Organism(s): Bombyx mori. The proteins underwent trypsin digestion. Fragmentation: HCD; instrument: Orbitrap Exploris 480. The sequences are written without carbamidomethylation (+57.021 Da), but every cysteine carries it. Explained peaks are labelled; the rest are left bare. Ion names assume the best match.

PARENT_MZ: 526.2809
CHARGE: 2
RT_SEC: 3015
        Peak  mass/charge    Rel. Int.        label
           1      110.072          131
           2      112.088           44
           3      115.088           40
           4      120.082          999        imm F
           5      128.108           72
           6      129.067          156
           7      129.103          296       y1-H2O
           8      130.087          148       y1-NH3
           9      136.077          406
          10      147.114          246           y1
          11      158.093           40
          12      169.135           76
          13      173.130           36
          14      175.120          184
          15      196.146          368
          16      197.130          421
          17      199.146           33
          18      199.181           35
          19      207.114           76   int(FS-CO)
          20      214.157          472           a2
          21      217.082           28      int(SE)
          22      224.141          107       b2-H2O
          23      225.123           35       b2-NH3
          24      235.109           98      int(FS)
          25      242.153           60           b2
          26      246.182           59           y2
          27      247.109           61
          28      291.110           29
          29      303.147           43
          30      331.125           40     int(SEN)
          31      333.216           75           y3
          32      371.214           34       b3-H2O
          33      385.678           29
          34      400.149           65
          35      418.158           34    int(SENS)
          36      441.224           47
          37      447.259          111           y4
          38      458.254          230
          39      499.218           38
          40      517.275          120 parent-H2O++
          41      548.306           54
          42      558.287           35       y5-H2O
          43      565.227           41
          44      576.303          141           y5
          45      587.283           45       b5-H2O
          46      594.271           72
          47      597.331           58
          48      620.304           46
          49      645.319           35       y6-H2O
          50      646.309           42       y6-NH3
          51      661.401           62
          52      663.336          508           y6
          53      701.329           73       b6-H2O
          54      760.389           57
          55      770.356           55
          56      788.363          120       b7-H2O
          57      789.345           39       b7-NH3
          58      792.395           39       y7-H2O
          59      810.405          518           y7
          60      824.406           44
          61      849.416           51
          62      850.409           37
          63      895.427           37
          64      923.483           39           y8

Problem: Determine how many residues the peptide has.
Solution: The peptide is 9 residues long.

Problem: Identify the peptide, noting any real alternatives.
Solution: QIFSENSVK
Posterior probability: 0.90

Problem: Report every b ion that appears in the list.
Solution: b2.

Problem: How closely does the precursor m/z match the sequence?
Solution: The m/z should be 526.2746 in theory, so the error is +12.0 ppm.